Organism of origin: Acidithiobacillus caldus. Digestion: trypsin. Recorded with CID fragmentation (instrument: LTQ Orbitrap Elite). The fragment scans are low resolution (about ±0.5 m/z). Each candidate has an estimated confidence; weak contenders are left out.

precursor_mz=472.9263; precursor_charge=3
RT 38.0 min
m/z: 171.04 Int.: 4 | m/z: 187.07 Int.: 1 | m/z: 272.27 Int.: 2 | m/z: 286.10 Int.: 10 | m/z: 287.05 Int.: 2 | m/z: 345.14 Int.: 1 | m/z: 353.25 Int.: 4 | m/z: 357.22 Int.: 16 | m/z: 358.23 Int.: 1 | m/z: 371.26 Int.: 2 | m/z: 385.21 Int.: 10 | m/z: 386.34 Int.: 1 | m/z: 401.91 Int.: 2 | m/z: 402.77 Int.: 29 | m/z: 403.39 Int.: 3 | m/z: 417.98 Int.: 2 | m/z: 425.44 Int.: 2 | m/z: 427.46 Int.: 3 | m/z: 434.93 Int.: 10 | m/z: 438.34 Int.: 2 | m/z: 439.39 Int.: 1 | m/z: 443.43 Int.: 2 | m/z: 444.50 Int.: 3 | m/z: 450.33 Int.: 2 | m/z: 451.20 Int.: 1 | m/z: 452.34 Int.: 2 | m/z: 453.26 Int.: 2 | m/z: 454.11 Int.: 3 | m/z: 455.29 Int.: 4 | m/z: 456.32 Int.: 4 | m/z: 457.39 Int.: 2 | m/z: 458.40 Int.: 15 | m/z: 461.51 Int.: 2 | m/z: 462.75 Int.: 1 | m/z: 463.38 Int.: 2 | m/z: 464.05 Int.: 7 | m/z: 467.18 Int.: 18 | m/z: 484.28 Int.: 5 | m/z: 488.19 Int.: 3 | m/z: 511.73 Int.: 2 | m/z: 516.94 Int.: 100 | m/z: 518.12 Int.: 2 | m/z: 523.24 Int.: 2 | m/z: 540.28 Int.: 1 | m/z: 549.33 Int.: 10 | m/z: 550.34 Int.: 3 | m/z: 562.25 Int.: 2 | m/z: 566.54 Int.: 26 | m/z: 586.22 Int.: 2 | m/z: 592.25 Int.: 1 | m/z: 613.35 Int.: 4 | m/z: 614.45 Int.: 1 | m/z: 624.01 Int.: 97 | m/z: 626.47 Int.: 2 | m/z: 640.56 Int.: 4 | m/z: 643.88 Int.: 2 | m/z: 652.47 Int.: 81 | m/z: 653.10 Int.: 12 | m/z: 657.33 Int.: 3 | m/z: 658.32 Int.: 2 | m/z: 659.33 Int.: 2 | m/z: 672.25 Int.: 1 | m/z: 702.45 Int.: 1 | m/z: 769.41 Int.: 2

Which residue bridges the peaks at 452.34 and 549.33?
The residue mass of proline (P) is 97.05, which matches the gap of 96.99.

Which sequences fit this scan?
LGDVVEVRPGYGR
How sure: almost certain, 99%

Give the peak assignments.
{"452.34": "y4", "549.33": "y5", "353.25": "y6^2", "402.77": "y7^2", "516.94": "y9^2", "566.54": "y10^2", "624.01": "y11^2", "652.47": "y12^2", "171.04": "b2", "286.10": "b3", "385.21": "b4", "484.28": "b5", "613.35": "b6", "434.93": "b8^2", "511.73": "b10^2", "458.40": "y8-H2O^2", "386.34": "b4 13C", "550.34": "y5 13C", "614.45": "b6 13C"}

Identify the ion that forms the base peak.
m/z 516.94: y9^2, the last 9 residues (VEVRPGYGR), charge 2+.

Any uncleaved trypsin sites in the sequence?
Missed cleavages: none.

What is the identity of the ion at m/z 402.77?
m/z 402.77 is y7^2: the last 7 residues (VRPGYGR), charge 2+.

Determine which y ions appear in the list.
y4, y5, y6, y7, y9, y10, y11 and y12.